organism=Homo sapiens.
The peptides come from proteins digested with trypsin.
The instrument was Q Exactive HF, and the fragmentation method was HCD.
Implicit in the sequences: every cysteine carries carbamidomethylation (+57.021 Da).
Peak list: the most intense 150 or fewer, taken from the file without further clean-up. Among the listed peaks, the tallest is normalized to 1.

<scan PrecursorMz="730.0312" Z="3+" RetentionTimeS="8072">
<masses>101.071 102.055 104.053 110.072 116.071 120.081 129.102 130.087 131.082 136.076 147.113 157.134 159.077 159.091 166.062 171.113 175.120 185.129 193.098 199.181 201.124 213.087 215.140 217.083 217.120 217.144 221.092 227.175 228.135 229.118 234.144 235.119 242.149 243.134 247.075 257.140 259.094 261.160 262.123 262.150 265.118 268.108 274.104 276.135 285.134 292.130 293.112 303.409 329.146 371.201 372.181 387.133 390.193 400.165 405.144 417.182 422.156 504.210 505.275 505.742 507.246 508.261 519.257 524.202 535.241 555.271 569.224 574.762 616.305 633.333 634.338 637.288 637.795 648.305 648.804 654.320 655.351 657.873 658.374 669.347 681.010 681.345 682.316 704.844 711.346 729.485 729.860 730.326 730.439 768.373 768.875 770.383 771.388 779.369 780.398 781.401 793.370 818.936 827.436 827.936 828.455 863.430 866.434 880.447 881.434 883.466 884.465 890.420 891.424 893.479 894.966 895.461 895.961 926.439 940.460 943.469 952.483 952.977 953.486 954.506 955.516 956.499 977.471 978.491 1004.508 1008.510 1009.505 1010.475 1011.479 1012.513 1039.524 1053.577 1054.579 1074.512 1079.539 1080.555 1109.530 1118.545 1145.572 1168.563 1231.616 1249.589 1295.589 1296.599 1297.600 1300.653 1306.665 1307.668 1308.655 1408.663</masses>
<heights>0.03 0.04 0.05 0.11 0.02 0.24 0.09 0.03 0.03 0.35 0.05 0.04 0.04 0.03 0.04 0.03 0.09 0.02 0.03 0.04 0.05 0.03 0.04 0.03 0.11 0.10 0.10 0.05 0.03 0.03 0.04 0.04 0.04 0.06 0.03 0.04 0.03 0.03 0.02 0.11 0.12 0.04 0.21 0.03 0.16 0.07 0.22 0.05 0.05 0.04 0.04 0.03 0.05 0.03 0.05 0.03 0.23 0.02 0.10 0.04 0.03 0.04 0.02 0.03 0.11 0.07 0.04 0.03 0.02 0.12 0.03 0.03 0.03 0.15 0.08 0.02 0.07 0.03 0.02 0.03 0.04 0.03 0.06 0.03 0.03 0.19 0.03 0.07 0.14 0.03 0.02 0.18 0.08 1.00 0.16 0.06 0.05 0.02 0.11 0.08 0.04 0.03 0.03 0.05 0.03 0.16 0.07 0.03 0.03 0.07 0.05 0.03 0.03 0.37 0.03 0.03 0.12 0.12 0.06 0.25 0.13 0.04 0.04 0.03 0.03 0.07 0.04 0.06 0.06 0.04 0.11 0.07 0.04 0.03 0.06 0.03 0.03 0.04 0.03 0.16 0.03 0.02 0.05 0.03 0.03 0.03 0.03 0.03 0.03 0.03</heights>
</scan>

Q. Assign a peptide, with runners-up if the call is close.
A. FHDLRPDEVADLFQTTQR, probability 99%

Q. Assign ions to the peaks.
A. 101.07 immonium Q, 102.06 immonium E, 110.07 immonium H, 120.08 immonium F, 175.12 y1, 257.14 a2, 285.13 b2, 400.17 b3, 505.28 y4, 505.74 b8 2+, 555.27 b9 2+, 616.31 y5-NH3, 633.33 y5, 634.34 y5 iso1, 648.31 b11 2+, 648.80 b11 2+ iso1, 669.35 b5, 681.01 y17 3+, 681.35 y17 3+ iso1, 704.84 b12 2+, 780.40 y6, 781.40 y6 iso1, 863.43 b7-H2O, 881.43 b7, 893.48 y7, 894.97 y15 2+, 895.46 y15 2+ iso1, 895.96 y15 2+ iso2, 943.47 b16 2+, 952.48 y16 2+, 952.98 y16 2+ iso1, 953.49 y16 2+ iso2, 1008.51 y8, 1009.51 y8 iso1, 1010.48 b8, 1011.48 b8 iso1, 1012.51 y17-NH3 2+, 1079.54 y9, 1109.53 b9, 1295.59 b11, 1296.60 b11 iso1, 1307.67 y11, 1408.66 b12
Likely also present: YEELFPAFSDSR (2+, m/z 730.84): 262.15 y2, 293.11 b2, 422.16 b3, 535.24 b4, 682.32 y6, 779.37 y7, 926.44 y8, 1039.52 y9, 1168.56 y10, 1297.60 y11